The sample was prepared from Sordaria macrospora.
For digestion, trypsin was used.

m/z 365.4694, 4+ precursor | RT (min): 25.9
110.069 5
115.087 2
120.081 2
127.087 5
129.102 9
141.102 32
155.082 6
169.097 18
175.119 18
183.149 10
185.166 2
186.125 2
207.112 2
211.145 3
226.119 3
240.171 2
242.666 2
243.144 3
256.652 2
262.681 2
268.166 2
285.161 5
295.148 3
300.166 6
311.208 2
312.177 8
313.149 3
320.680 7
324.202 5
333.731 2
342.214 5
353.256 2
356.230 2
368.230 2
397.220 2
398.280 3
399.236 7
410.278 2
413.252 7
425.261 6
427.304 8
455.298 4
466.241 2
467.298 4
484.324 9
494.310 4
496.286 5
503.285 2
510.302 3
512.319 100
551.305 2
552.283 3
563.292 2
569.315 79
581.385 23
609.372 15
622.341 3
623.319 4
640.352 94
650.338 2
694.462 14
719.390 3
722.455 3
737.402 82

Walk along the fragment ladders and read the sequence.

For the precursor at m/z 365.4694 in charge state 4+, the neutral mass is 1457.848 Da.

From a start of water plus a proton (19.018), the y ions read from the C-terminal end:
y1 175.119: +156.101 = R
y2 312.177: +137.058 = H
y3 425.261: +113.084 = L/I
y5 569.315: +144.054 = a gap (could be G + S, in either order)
y6 640.352: +71.037 = A
y7 737.402: +97.050 = P
Gap between the last y ion and the whole peptide (MH+): 721.45 = an unread stretch

Beginning at a proton (1.007), read the b ions from the N-terminus:
b? 243.144: +242.137 = a gap (could be E + L/I, or K + N, in either order)
b? 342.214: +99.070 = V
b? 455.298: +113.084 = L/I
b? 512.319: +57.021 = G
b? 609.372: +97.053 = P
b? 722.455: +113.083 = L/I

Putting the steps together: (242.137 Da)VLGPLPA(144.054 Da)LHR. This is not a full sequence. L is written for L/I.

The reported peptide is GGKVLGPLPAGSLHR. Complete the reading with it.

242.137 Da is GGK, whose residues add up to 242.138.
144.054 Da is GS, whose residues add up to 144.053.
Its calculated mass is 1457.847 Da, and the precursor gives 1457.848.

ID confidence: 0.99
Fragment matches: 175.119 is y1, 312.177 is y2, 425.261 is y3, 256.652 is y4(2+), 569.315 is y5, 285.161 is y5(2+), 640.352 is y6, 320.680 is y6(2+), 737.402 is y7, 243.144 is b3, 342.214 is b4, 455.298 is b5, 512.319 is b6, 609.372 is b7, 722.455 is b8, 295.148 is y2-17, 551.305 is y5-18, 552.283 is y5-17, 622.341 is y6-18, 719.390 is y7-18, 226.119 is b3-17, 324.202 is b4-18, 494.310 is b6-18, 427.304 is a5, 484.324 is a6, 694.462 is a8, 127.087 is GP-28 internal, 141.102 is PA-28 internal, 155.082 is GP internal, 169.097 is PA internal, 183.149 is PL-28 internal, 186.125 is GK internal, 211.145 is PL internal, 268.166 is LGP internal, 313.149 is PAGS internal, 563.292 is PAGSLH internal, 110.069 is imm(H)